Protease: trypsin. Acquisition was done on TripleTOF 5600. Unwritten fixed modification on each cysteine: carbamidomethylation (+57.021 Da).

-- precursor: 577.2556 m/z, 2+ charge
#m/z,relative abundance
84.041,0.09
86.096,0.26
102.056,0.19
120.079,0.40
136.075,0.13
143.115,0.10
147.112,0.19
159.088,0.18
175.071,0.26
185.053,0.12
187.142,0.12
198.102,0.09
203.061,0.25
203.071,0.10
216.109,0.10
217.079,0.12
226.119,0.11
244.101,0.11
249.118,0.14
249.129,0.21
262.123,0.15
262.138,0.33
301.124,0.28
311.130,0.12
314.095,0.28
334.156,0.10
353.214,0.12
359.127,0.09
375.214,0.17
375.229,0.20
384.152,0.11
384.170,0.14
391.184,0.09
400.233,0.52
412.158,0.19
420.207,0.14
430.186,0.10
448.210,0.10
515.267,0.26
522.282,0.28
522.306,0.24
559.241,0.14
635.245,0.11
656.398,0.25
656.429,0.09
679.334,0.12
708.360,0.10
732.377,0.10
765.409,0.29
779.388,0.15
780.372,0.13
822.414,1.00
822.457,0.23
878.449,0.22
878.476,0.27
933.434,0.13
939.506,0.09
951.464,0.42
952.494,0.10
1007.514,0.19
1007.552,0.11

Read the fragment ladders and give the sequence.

For the precursor at m/z 577.2556 in charge state 2+, the neutral mass is 1152.497 Da.

From the C-terminus, the y series, with water plus one proton (19.018) as its origin:
y1 147.112: +128.094 = K
y2 262.138: +115.026 = D
y3 375.229: +113.091 = L/I
y4 522.282: +147.053 = F
y5 708.360: +186.078 = W
y? 822.414: +114.054 = possibly N, or G + G
y? 951.464: +129.050 = E
Remainder from the last y ion to MH+: 202.04 = a gap that could be D + S

Putting the steps together: [gap 202.04]E[gap 114.054]WFLDK. This is not a full sequence. Each L may be isoleucine.

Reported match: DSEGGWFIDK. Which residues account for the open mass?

- DS: calculated 202.059, observed 202.04
- GG: calculated 114.043, observed 114.054
Calculated mass 1152.509 Da; observed 1152.497 Da.

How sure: very high
Matched peaks: 86.10 = Imm-L/I, 102.06 = Imm-E, 120.08 = Imm-F, 147.11 = y1+, 175.07 = a2+, 185.05 = b2-H2O+, 203.06 = b2+, 262.14 = y2+, 314.10 = b3-H2O+, 375.23 = y3+, 522.28 = y4+, 708.36 = y5+, 822.41 = y7+, 933.43 = y8-H2O+, 951.46 = y8+